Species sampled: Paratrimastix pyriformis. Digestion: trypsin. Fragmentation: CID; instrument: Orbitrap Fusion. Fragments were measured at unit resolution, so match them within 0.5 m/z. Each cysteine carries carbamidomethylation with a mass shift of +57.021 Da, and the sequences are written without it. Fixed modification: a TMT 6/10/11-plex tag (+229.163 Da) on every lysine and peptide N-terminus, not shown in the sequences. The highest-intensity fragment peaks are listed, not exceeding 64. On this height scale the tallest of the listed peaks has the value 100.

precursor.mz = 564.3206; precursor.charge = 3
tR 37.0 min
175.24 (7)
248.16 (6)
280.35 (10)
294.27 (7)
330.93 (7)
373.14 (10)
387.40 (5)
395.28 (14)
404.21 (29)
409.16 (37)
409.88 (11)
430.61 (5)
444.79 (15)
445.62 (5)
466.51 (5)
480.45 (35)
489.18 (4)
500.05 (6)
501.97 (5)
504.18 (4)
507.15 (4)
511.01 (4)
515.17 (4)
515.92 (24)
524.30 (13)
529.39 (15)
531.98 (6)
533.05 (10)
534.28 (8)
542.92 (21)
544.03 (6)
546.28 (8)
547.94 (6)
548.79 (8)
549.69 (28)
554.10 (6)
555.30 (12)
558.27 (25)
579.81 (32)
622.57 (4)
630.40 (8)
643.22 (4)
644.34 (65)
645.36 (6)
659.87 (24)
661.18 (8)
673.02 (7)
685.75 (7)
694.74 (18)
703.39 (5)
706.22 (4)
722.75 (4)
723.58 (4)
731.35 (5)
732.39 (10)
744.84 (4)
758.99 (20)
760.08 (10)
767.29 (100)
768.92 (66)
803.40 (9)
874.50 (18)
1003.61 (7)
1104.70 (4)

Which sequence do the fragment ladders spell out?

Precursor m/z = 564.3206, charge = 3+, neutral mass = 1689.940 Da.

y series, C-terminal end first, starting from the mass of water plus a proton (19.018):
y1 175.24: +156.22 = R
y3 404.21: +228.97 = perhaps D + N, or Q + T (order unknown)
y4 533.05: +128.84 = E
y5 661.18: +128.13 = Q
y6 732.39: +71.21 = A
y7 803.40: +71.01 = A
y8 874.50: +71.10 = A
y9 1003.61: +129.11 = E
y10 1104.70: +101.09 = T
Beyond the last y ion, up to the whole peptide (MH+): 586.25 = K(+229.16) with the terminal +229.16

Putting the steps together: KTEAAAQE<gap 228.97>R. This is not a full sequence.

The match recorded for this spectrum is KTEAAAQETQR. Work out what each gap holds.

228.97: TQ, 229.106 by calculation
Total: 1689.942 Da calculated, 1689.940 Da from the precursor.

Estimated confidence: confident, 99%
Annotated peaks: y1 at 175.24 | y3 at 404.21 | y4 at 533.05 | y5 at 661.18 | y6 at 732.39 | y7 at 803.40 | y8 at 874.50 | y9 at 1003.61 | y10 at 1104.70 | b1^2+ at 294.27 | b3^2+ at 409.16 | b4^2+ at 444.79 | b5^2+ at 480.45 | b6^2+ at 515.92 | b7^2+ at 579.81 | b8^2+ at 644.34 | b9^2+ at 694.74 | b10^2+ at 758.99 | y4-H2O at 515.17